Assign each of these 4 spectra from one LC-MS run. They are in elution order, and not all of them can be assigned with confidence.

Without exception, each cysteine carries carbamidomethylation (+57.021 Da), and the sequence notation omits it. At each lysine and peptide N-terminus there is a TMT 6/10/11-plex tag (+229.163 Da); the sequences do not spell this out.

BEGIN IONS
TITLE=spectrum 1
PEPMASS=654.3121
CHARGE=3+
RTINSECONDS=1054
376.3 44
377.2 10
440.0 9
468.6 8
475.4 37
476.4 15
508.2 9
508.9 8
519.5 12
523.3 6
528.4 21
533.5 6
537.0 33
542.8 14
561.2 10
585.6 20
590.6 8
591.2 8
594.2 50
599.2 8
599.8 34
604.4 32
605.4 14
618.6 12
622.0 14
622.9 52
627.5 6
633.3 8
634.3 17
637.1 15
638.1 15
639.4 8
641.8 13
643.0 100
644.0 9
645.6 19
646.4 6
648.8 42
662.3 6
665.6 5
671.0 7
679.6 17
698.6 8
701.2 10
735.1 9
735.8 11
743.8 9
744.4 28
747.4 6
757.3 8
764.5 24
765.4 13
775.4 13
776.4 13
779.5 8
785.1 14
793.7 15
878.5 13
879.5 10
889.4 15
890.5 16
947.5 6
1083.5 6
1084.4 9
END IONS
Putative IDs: unidentified
Observed mass: 1959.914 Da

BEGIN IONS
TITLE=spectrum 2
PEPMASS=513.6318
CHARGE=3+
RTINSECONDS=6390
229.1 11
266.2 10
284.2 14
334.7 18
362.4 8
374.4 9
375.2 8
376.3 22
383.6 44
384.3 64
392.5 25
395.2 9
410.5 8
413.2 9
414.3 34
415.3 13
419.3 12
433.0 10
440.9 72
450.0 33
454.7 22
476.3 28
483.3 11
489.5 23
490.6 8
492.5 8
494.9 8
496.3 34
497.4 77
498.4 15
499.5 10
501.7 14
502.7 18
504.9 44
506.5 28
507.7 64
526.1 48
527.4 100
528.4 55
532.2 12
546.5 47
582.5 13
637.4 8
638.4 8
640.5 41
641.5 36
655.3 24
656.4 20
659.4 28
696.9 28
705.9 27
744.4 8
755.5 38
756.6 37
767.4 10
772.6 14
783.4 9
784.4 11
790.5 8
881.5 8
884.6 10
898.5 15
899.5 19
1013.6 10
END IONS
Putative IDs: no confident match
Observed mass: 1537.874 Da

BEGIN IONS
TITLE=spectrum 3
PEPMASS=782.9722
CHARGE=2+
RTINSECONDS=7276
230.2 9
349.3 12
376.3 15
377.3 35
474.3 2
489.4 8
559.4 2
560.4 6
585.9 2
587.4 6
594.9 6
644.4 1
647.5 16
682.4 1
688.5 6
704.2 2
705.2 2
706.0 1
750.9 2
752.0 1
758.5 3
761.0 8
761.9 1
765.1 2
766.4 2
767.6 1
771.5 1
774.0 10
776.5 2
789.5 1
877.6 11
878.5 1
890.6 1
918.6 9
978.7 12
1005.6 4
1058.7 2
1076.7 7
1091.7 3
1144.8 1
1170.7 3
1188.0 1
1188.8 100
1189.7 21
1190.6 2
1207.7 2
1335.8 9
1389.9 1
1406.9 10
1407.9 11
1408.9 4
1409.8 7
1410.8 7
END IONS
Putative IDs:
  AIDLFTDAIK: medium, 75%
  anything else: very low, 25%
Observed mass: 1563.930 Da
Identified fragments: y1 376.3; y2 489.4; y3 560.4; y5-H2O 758.5; b5-H2O 771.5; prec-H2O++ 774.0; y5 776.5; b5 789.5; b7 1005.6; b8 1076.7

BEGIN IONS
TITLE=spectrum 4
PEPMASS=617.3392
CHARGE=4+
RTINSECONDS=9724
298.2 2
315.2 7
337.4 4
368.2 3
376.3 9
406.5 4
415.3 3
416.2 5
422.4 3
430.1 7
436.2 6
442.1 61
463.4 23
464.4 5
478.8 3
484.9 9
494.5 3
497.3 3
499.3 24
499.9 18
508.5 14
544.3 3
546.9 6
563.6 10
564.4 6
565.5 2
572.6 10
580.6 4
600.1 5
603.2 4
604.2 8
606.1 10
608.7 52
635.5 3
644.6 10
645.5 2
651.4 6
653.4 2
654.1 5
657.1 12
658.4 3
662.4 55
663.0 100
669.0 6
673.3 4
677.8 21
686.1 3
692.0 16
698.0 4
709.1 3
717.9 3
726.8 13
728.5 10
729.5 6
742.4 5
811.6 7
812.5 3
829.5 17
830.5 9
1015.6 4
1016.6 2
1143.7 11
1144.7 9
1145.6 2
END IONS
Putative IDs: unidentified
Observed mass: 2465.328 Da

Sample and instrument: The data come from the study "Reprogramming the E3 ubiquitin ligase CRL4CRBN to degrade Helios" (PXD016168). Source species: Homo sapiens. Recorded for this sample: run type: fraction series; strain: Jurkat; material: cells; health: T-cell acute lymphoblastic leukemia cell line; time: 4 hours; tmt channels: vehicle (DMSO) x3, ALV1 1 µM, ALV2 1 µM; fraction: 8. Digestion protease: trypsin. How were the spectra acquired? On Orbitrap Fusion Lumos, using CID. Low-resolution MS/MS; allow 0.5 m/z on fragment masses.